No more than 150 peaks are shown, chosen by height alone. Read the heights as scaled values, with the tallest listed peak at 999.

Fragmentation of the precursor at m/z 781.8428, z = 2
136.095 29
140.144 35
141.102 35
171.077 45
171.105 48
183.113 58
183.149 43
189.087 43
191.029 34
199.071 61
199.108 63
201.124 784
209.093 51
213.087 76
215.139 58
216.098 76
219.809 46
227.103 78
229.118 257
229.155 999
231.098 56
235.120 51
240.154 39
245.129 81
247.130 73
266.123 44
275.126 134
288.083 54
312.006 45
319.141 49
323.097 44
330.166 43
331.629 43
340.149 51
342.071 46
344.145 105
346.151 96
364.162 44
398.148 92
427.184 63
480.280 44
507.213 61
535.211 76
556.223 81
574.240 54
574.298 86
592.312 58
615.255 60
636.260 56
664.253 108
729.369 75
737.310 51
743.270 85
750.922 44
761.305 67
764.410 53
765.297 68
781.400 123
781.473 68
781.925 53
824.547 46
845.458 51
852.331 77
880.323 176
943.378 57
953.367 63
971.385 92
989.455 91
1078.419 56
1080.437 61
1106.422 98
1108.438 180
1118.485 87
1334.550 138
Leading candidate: DLDTEMEHHPEPL, confident
Mods: none; Calculated monoisotopic mass: 1561.6719 Da; Precursor error: -0.5 ppm; Protein match: Protein hsr-9 (hsr-9, Q7JKP6); Protein positions: 572-584; Taxon: Caenorhabditis elegans; Order taken from the database: D1-L2, M6-E7, P10-E11, P12-L13
Assigned peaks:
- 229.155: y2
- 201.124: a2
- 229.118: b2
- 1108.438: b9
- 1334.550: b11
- 275.126: HH internal
- 344.145: b3
- 346.151: HPE-H2O internal
- 971.385: b8
- 398.148: MEH internal
- 989.455: y8
- 1118.485: y9
- 574.298: y5-H2O
- 556.223: b5-H2O
- 227.103: PE internal
- 213.087: TE-H2O internal
- 535.211: MEHH internal
- 729.369: y6
- 247.130: HH-CO internal
- 953.367: b8-H2O
- 199.108: PE-CO internal
- 427.184: b4-H2O
- 1080.437: a9
- 592.312: y5
- 943.378: a8
- 231.098: TE internal
- 574.240: b5
- 235.120: HP internal
- 209.093: PE-H2O internal
- 364.162: HPE internal
- 330.166: LDT internal

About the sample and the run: The sample is from Caenorhabditis elegans. Recorded for this sample: strain: syp-4::ha(ie29); gfp::cosa-1(meIs8); genotype: HA-tagged SYP-4, GFP-tagged COSA-1; material: meiotic nuclei from germline; time: young adult (48 hours after L1); medium: peptone-enriched nematode growth medium with E. coli OP50; treatment: bait: anti-HA antibody (SYP-4::HA); extract: anti-HA immunoprecipitation, in-gel digestion. The peptides result from digestion with chymotrypsin.